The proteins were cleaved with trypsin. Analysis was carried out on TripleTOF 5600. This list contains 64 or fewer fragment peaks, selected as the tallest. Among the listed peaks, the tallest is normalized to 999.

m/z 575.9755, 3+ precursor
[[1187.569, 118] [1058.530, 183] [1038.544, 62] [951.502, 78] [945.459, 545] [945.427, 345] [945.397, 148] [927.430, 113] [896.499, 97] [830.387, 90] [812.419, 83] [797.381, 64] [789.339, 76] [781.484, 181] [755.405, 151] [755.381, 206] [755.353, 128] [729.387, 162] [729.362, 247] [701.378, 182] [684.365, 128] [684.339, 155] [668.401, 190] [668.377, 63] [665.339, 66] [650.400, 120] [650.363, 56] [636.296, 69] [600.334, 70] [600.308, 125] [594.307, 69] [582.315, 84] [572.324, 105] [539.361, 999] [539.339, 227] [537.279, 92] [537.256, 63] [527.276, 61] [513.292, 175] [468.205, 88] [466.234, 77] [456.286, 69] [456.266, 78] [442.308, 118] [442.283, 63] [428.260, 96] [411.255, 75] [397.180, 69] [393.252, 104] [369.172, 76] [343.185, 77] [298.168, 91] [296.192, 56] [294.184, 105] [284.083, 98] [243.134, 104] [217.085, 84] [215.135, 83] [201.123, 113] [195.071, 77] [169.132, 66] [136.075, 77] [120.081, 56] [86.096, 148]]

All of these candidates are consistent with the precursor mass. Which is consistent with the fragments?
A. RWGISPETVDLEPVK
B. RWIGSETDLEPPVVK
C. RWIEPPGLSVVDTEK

B = RWIGSETDLEPPVVK. Count of matched b and y ions: 3 for A, 13 for B and 2 for C.

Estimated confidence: 99%
Assigned peaks:
  86.096 immonium L/I
  243.134 internal LE
  294.184 internal PPV
  343.185 b2
  393.252 internal PPVV
  442.308 y4
  456.266 b3
  513.292 b4
  539.361 y5
  582.315 b5-18
  600.334 b5
  650.400 y6-18
  668.401 y6
  729.362 b6
  781.484 y7
  812.419 b7-18
  896.499 y8
  927.430 b8-18
  945.427 b8
  1058.530 b9
  1187.569 b10